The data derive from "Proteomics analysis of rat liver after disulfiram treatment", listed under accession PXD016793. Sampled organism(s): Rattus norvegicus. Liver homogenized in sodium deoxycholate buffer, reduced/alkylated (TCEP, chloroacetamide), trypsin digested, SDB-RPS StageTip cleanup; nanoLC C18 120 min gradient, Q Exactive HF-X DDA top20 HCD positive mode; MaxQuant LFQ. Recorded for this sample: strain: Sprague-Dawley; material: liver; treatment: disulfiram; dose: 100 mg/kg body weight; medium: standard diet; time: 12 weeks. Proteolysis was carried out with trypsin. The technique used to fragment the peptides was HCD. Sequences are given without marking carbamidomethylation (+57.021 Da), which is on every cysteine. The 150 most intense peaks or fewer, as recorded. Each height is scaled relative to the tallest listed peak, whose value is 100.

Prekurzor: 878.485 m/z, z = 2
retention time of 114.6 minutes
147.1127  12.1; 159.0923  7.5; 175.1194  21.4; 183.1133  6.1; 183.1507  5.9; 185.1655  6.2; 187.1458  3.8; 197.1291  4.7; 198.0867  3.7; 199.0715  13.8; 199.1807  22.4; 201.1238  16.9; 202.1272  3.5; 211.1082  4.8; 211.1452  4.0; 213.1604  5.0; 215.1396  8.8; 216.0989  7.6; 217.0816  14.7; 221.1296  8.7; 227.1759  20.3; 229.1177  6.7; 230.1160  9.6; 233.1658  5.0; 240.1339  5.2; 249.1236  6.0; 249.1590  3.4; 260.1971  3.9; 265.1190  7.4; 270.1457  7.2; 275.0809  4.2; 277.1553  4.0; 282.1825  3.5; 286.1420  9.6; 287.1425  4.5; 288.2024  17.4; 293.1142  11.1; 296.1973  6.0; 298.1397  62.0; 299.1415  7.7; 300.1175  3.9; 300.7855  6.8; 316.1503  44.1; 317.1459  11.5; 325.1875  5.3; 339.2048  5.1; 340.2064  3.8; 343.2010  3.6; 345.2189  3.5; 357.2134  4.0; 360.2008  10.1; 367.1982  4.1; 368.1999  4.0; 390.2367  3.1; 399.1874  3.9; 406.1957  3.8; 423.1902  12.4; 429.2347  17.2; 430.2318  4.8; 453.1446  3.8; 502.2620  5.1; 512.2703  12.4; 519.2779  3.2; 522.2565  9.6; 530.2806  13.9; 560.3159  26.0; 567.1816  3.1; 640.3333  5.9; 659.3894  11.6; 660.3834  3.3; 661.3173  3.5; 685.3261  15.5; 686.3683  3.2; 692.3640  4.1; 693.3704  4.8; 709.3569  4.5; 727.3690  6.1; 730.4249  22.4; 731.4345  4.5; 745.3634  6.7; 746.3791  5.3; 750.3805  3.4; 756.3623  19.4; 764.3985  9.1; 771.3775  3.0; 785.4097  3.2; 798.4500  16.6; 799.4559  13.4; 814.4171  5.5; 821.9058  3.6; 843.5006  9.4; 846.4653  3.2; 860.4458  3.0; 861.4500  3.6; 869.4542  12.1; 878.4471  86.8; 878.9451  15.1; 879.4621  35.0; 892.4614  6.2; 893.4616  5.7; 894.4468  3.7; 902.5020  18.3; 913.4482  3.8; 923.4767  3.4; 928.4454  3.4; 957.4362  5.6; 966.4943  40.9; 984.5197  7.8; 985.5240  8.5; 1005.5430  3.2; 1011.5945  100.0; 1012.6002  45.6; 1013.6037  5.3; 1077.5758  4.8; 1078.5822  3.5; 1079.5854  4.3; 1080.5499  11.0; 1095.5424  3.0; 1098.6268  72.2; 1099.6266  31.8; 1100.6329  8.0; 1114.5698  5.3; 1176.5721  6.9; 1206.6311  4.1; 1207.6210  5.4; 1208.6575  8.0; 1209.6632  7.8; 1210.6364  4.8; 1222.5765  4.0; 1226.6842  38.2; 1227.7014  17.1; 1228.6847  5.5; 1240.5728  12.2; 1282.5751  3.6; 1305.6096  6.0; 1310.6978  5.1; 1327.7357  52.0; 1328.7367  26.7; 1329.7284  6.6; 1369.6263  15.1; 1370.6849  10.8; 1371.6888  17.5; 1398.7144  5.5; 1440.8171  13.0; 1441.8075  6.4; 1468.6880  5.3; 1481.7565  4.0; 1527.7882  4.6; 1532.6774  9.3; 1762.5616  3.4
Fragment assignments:
- 175.1194: y1
- 360.2008: y3
- 560.3159: y5
- 659.3894: y6
- 730.4249: y7
- 843.5006: y8
- 1011.5945: y10
- 1098.6268: y11
- 1226.6842: y12
- 1327.7357: y13
- 1440.8171: y14
- 217.0816: b2
- 316.1503: b3
- 429.2347: b4
- 530.2806: b5
- 745.3634: b7
- 1310.6978: y13-NH3
- 199.0715: b2-H2O
- 298.1397: b3-H2O
- 512.2703: b5-H2O
- 640.3333: b6-H2O
- 727.3690: b7-H2O
- 1079.5854: b11-H2O
- 1080.5499: b11-NH3
- 183.1133: internal TV-H2O
- 185.1655: internal VL-CO
- 187.1458: internal LT-CO
- 197.1291: internal LT-H2O
- 198.0867: internal QS-H2O
- 201.1238: internal TV
- 213.1604: internal VL
- 215.1396: internal LT
- 216.0989: internal QS
- 230.1160: internal TQ
- 282.1825: internal PAL
- 317.1459: internal TQS
- 357.2134: internal VSLG
- 430.2318: internal LTQS
- 202.1272: internal TV isotope
- 299.1415: b3-H2O isotope
- 731.4345: y7 isotope
- 1012.6002: y10 isotope
- 1013.6037: y10 2nd isotope
- 1099.6266: y11 isotope
- 1100.6329: y11 2nd isotope
- 1328.7367: y13 isotope
Best hit: DTVLTQSPALAVSLGQR
Confidence: 99%
PTMs: none | Formula: C75H130N22O26 | Share of listed intensity explained: 49% | Cleavages seen: 12 of 16 | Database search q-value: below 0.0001 | Source protein: Ig-like domain-containing protein (A0ABK0M2P2) | Species: Rattus norvegicus | Neutral mass: 1754.955 Da | Stretches of unproven order: D1-T2, P8-A9, S13-L14, G15-Q16